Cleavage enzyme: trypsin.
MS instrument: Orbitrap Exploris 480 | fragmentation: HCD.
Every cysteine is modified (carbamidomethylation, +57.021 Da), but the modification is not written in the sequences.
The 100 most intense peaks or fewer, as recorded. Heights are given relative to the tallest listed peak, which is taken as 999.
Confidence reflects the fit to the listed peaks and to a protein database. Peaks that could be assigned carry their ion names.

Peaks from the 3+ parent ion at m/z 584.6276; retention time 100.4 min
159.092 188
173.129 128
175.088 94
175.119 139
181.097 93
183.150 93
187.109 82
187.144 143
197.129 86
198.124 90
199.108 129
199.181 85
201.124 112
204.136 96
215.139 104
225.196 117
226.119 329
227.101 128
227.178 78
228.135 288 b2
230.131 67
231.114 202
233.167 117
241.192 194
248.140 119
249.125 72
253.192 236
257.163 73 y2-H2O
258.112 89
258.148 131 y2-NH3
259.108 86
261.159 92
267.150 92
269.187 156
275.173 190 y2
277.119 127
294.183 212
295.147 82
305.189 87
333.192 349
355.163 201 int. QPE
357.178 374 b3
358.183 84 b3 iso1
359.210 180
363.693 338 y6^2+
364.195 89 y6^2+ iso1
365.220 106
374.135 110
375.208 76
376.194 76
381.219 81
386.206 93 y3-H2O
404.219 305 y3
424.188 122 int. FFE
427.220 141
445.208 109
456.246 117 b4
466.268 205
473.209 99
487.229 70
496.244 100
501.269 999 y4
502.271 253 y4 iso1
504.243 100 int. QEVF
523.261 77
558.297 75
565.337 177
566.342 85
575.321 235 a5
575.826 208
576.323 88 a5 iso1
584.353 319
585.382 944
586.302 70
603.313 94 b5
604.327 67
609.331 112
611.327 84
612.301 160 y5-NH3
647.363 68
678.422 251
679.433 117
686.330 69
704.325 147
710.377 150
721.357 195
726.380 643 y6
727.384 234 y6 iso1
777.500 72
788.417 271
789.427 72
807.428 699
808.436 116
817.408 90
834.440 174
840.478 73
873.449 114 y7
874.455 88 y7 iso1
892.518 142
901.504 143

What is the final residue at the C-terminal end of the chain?
Lysine (K)

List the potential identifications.
VQEVFFEFPQPEQK
Match confidence: 99%
Likely interfering peptide: QFDVLVTAFK (2+), giving y2 294.183, y3 365.220, y4 466.268, y5 565.337, y6 678.422, y8 892.518